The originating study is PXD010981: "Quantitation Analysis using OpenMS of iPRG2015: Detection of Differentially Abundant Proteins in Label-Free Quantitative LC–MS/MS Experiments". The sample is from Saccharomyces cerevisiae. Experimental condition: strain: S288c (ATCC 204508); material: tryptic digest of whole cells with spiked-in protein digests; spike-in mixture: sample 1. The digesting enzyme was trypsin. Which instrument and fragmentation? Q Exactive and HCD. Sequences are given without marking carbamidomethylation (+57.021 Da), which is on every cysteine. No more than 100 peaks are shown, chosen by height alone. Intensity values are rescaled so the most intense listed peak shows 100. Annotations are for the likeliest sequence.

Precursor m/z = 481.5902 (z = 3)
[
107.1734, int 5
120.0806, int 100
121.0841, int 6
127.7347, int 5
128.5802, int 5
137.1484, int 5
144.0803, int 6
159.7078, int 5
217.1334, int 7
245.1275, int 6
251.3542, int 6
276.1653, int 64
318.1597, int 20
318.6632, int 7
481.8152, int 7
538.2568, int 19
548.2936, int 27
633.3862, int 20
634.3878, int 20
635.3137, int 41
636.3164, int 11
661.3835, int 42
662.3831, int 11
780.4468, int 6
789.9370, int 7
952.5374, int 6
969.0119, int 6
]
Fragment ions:
276.1653: y2
538.2568: y4
635.3137: y5
318.1597: y5^2
548.2936: b4
661.3835: b5
144.0803: b2-17^2
633.3862: a5
217.1334: internal-FP-28
245.1275: internal-FP
120.0806: Imm-F
121.0841: Imm-F isotope
318.6632: y5^2 isotope
636.3164: y5 isotope
662.3831: b5 isotope
Candidate sequences:
#1 RFPFLFPFDTR	confident
Formula: C72H99N17O15 | Explained intensity: 82% | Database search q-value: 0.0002 | From protein: Ubiquitin fusion degradation protein 4 (UFD4, P33202) | Measured neutral mass: 1441.749 Da